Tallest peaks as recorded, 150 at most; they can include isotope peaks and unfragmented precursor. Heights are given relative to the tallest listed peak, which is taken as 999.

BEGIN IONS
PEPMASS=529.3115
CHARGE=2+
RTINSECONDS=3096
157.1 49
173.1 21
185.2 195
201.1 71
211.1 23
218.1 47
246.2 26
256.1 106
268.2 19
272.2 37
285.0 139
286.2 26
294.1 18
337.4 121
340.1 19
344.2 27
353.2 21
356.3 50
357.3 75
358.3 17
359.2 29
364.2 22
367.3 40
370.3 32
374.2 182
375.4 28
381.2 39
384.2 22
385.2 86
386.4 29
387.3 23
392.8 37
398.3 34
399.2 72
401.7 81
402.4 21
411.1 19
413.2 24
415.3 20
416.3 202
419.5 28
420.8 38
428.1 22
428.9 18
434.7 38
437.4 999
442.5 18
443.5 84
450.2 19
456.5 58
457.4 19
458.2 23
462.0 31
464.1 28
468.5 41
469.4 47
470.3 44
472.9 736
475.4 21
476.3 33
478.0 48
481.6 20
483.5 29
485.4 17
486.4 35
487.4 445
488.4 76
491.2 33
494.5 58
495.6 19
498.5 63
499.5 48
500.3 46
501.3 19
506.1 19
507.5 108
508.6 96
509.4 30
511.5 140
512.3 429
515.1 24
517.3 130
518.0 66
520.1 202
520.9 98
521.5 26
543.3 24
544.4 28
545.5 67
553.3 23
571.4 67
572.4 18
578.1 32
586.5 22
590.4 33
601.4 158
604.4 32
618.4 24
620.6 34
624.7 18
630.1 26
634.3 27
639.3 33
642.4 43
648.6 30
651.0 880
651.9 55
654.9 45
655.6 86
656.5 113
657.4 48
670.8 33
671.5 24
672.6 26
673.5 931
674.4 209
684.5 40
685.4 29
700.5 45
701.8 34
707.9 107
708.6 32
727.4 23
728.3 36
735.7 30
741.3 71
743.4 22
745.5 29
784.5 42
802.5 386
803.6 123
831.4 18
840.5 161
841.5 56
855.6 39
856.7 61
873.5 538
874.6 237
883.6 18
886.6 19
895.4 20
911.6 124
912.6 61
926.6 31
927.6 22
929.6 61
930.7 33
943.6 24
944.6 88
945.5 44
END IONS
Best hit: LAAEWLRAK [secure]
Formula: C49H80N14O12 | Bonds covered: 8 of 8 | Taxon: Bacillus subtilis | Measured neutral mass: 1056.608 Da | Residues the ladder does not order: none
Matched peaks:
b2	185.2
y2-NH3	201.1
y2	218.1
b3	256.1
y5++	337.4
y3-H2O	356.3
y3	374.2
y3 iso1	375.4
b4	385.2
b4 iso1	386.4
y6++	401.7
y7++	437.4
y8++	472.9
y4	487.4
y4 iso1	488.4
p-H2O++	520.1
b5-H2O	553.3
b5	571.4
b5 iso1	572.4
y5-NH3 or a6	656.5
y5	673.5
y5 iso1	674.4
b6	684.5
y6-H2O	784.5
y6	802.5
y6 iso1	803.6
b7	840.5
b7 iso1	841.5
y7	873.5
y7 iso1	874.6
b8	911.6
b8 iso1	912.6
y8	944.6
y8 iso1	945.5

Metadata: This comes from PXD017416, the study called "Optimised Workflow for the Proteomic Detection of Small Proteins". The sample comes from Bacillus subtilis subsp. subtilis str. 168. Experimental condition: strain: 168 trp+; material: cells; extract: Lys-C digest; method: LTQ Orbitrap Elite, CID. How were the ions fragmented? By CID. MS2 resolution: low (0.5 m/z tolerance).